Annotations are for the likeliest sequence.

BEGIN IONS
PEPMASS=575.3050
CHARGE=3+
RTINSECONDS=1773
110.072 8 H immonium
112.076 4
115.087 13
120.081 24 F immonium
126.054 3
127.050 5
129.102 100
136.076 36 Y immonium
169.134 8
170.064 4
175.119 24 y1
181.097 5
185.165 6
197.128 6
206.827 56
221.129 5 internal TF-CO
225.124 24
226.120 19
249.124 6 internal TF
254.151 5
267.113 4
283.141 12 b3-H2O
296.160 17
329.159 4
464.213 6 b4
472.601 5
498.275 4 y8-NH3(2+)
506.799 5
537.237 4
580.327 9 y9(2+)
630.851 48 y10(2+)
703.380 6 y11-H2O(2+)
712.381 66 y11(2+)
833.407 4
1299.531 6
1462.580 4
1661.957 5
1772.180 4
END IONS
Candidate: GDKYTFGNIHRFIR - 0.90
Precursor error: -1.3 ppm
Explained intensity: 44%
Cleavages seen: 4 of 13
From protein: DNA-directed RNA polymerase subunit beta (PF1564, Q8U0M3)
Location: 379-392
Organism: Pyrococcus furiosus
Neutral mass: 1722.893 Da
Residues whose order the peaks leave open: G1-K3, F6-I13

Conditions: Biological source: Pyrococcus furiosus. Structure-function study of archaeal RNA polymerase and Spt4/5 in Pyrococcus furiosus. Affinity purification-mass spectrometry compared His-tagged RNA polymerase (rpoD-tagged strain) pulldowns with a His-tag-only control strain to identify interacting proteins, four replicates each. Digestion: trypsin. Instrument for these spectra: Q Exactive HF.